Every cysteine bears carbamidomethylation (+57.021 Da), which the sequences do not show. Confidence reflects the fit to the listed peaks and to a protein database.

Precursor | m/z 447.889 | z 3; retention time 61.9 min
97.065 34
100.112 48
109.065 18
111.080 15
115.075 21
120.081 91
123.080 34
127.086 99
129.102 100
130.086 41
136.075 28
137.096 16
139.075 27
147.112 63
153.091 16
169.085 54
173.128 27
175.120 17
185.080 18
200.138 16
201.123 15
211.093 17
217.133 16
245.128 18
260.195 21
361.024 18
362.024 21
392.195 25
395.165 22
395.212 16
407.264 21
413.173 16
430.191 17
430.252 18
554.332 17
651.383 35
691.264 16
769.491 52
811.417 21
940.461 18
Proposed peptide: TGDKECPFFIK, probability 0.99
Mods: only the fixed ones
Matched intensity: 40%
Backbone bonds with an ion: 7 of 10
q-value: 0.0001
Residues whose order the peaks leave open: T1-K4
Fragment matches:
| m/z | ion |
|---|---|
| 120.08 | imm F |
| 129.10 | y1-18 |
| 130.09 | y1-17 |
| 147.11 | y1 |
| 260.20 | y2 |
| 392.20 | int PFF |
| 407.26 | y3 |
| 430.19 | int GDKE |
| 554.33 | y4 |
| 651.38 | y5 |
| 691.26 | b6 |
| 811.42 | y6 |
| 940.46 | y7 |

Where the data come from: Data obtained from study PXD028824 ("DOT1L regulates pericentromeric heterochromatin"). The sample derives from Mus musculus. Conditions of this sample: material: embryonic stem cells. Cleavage enzyme: trypsin. Note that the instrument was Q Exactive Plus.